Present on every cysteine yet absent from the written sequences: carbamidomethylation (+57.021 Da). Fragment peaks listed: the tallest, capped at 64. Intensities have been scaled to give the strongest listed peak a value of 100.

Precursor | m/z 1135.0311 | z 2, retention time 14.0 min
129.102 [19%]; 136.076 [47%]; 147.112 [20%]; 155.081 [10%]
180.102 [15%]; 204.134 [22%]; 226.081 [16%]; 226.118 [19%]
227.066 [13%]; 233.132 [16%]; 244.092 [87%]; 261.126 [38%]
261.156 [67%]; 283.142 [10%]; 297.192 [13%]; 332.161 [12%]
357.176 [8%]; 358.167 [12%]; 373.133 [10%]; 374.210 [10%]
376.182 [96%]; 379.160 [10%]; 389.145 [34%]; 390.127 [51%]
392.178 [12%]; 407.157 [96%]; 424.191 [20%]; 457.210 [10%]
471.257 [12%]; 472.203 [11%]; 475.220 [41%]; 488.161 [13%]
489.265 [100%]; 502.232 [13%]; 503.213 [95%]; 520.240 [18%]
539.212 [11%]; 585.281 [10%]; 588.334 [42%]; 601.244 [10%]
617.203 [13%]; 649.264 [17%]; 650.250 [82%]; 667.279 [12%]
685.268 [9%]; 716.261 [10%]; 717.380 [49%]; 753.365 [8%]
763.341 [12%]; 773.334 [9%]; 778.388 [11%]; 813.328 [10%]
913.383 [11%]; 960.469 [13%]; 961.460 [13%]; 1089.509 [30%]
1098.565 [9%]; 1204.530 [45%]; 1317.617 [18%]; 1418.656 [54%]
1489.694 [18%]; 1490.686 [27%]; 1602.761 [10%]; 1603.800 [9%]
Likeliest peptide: QDYLM(ox)LATLDENEEVIDGGK
Confidence in the match: 99%
Modified residues: oxidation on M5
Molecular formula: C96H153N23O38S
Theoretical neutral mass: 2268.0468 Da
Error: +0.4 ppm
Precursor neutral mass: 2268.048 Da
Order not shown by the fragments: Q1-D2, N12-E13
Peak labels: y1-H2O at 129.102; Imm-Y at 136.076; y1 at 147.112; y2 at 204.134; b2-H2O at 226.081; b2-NH3 at 227.066; internal LM(ox)-CO at 233.132; b2 at 244.092; internal LM(ox) at 261.126; y3 at 261.156; internal M(ox)LA at 332.161; y4-H2O at 358.167; internal ENE at 373.133; internal LM(ox)L at 374.210; y4 at 376.182; a3 at 379.160; b3-H2O at 389.145; b3-NH3 at 390.127; internal DYL at 392.178; b3 at 407.157; internal YLM(ox) at 424.191; y5-H2O at 471.257; internal LDEN at 472.203; internal DENE at 488.161; y5 at 489.265; b4-H2O at 502.232; b4-NH3 at 503.213; b4 at 520.240; internal DYLM(ox) at 539.212; y6 at 588.334; b5-H2O at 649.264; b5-NH3 at 650.250; b5 at 667.279; y7 at 717.380; b6-NH3 at 763.341; y9 at 960.469; y10 at 1089.509; y11 at 1204.530; y12 at 1317.617; y13 at 1418.656; y14 at 1489.694; y14 M+1 at 1490.686; y15 at 1602.761

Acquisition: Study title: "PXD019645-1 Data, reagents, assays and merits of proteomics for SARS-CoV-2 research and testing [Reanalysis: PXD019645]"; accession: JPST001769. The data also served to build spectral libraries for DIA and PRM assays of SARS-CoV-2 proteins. Digestion: trypsin. Spectra from Orbitrap Fusion Lumos.